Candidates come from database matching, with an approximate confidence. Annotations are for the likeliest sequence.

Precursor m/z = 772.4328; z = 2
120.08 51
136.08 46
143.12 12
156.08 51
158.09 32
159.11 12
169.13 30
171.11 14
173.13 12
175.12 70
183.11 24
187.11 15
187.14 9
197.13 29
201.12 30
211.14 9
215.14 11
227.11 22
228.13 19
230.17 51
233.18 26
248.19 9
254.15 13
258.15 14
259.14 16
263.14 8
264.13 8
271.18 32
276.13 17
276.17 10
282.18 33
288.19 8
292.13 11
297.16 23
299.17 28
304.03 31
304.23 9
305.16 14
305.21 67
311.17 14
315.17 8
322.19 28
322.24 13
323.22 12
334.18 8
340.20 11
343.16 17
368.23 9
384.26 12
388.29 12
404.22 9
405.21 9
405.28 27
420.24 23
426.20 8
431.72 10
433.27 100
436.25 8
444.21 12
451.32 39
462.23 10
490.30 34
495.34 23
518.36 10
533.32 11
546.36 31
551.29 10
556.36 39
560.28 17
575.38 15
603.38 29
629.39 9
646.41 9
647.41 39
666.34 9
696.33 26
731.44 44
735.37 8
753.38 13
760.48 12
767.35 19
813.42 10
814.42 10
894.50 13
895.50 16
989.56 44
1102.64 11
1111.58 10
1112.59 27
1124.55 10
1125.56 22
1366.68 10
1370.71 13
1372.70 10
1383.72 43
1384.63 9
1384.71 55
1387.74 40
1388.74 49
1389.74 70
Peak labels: 433.27 (b1+), 175.12 (y1+), 305.21 (cleaved tag), 120.08 (imm. F), 136.08 (imm. Y), 731.44 (b4+), 490.30 (b2+), 158.09 (y1-NH3+), 603.38 (b3+), 299.17 (internal GIQ), 405.28 (a1+), 259.14 (y2-NH3+), 575.38 (a3+), 894.50 (b5+), 276.17 (y2+), 814.42 (y6+ iso1), 551.29 (y4+), 813.42 (y6+), 462.23 (internal GIQY), 404.22 (y3+), 405.21 (internal IQY)
Likeliest peptide: (+304.21)-QGIQYVFQTR, high
Precursor mass error: +2.0 ppm
Cleavages seen: 9 of 9
Protein match: Alanine--glyoxylate aminotransferase (Agxt, P09139)
Measured neutral mass: 1542.851 Da
Order taken from the database: none

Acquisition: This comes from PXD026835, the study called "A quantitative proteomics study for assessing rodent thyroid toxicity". The sample material stems from Rattus norvegicus. The sample: strain: Wistar (RjHan:WI), male; material: liver; fraction: 1. Peptides were generated by digestion with trypsin. Instrument = Q Exactive HF; fragmentation = HCD.